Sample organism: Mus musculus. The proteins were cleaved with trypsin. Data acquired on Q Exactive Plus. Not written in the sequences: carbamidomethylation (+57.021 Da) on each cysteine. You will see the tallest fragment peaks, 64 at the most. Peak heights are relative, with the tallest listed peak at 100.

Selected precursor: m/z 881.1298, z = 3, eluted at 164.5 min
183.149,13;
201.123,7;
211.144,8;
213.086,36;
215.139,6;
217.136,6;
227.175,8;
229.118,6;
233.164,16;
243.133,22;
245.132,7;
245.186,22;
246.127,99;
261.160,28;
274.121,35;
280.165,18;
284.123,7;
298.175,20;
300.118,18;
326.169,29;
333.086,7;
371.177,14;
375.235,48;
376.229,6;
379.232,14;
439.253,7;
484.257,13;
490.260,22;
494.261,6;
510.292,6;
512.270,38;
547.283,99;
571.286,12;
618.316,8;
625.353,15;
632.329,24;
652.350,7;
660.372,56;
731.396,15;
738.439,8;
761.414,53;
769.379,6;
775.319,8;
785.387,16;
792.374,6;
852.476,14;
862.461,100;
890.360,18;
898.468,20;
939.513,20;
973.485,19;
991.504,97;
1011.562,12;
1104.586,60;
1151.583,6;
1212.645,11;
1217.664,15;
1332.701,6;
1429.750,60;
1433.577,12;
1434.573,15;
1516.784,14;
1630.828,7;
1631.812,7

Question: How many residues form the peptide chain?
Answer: Residues: 24.

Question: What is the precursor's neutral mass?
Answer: 2640.368 Da. Working: subtract the proton mass 1.00728 from the m/z, then multiply by 3.

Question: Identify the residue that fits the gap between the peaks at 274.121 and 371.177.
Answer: For a gap of 97.056, the match is proline (P), with residue mass 97.053.

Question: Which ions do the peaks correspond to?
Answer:
y3 +VTR 375.235
y4 +D 490.260
y5 +G 547.283
y6 +I 660.372
y7 +T 761.414
y8 +T 862.461
y9 +E 991.504
y10 +L 1104.586
y11 +L 1217.664
y12 +D 1332.701
y13 +P 1429.750
y14 +S 1516.784
y15 +N 1630.828
b2 +CL 274.121
b3 +P 371.177
b4 +L 484.257
b5 +S 571.286
b7 +VD 785.387
b8 +L 898.468
b9 +L 1011.562
y9-H2O 973.485
b6-H2O 652.350
a2 246.127
int LP-CO 183.149
int LS 201.123
int LP 211.144
int PD 213.086
int TI 215.139
int LL 227.175
int DL 229.118
int LE 243.133
int PLS-H2O 280.165
int PLS 298.175
int SPD 300.118
int PDL 326.169
int PDLL 439.253
int PLSVD 512.270
int PLSVDL 625.353

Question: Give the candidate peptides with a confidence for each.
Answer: CLPLSVDLLNSPDLLETTIGDVTR - 99%

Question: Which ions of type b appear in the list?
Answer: b2, b3, b4, b5, b7, b8 and b9.

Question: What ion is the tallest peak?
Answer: m/z: 862.461 | Ion: y8 | Description: the last 8 residues (TTIGDVTR), charge 1+

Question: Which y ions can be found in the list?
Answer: y3, y4, y5, y6, y7, y8, y9, y10, y11, y12, y13, y14 and y15.

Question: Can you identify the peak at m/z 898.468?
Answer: The peak at m/z 898.468 is b8: the first 8 residues (CLPLSVDL), charge 1+.